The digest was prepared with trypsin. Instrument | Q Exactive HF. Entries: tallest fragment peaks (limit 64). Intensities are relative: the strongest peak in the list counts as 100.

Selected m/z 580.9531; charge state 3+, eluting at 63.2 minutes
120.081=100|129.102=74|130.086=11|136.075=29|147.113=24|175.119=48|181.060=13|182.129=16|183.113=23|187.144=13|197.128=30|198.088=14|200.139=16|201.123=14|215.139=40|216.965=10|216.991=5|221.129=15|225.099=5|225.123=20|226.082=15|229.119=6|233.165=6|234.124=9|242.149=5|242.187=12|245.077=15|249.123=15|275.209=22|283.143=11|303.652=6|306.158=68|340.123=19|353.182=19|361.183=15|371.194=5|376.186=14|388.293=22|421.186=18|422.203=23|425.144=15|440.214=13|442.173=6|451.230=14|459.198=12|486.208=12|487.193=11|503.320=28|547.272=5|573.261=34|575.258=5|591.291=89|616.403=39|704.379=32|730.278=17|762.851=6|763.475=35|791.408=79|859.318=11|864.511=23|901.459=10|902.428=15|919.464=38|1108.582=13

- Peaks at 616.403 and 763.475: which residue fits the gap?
  The distance between the peaks is 147.072, which fits the residue mass of phenylalanine (F), 147.068.

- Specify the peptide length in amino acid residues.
  Its length is 14 residues.

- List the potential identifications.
  QNNFEDETFLDIKK
Probability correct: 0.99
Alternative assignments: -

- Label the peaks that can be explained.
  y1 = 147.113 | y2 = 275.209 | y3 = 388.293 | y4 = 503.320 | y5 = 616.403 | y6 = 763.475 | y9 = 1108.582 | y1-H2O = 129.102 | y1-NH3 = 130.086 | b2-H2O = 225.099 | b2-NH3 = 226.082 | b3-NH3 = 340.123 | b4-H2O = 486.208 | b4-NH3 = 487.193 | b6-H2O = 730.278 | b7-H2O = 859.318 | FLD internal = 376.186 | F immonium = 120.081
Likely interfering peptide: ELQSLGLDMR, charge 2, m/z 581.30; its peaks: y1 = 175.119 | y2 = 306.158 | b3 = 371.194 | y3 = 421.186 | y5 = 591.291 | y6 = 704.379 | y7 = 791.408 | y8 = 919.464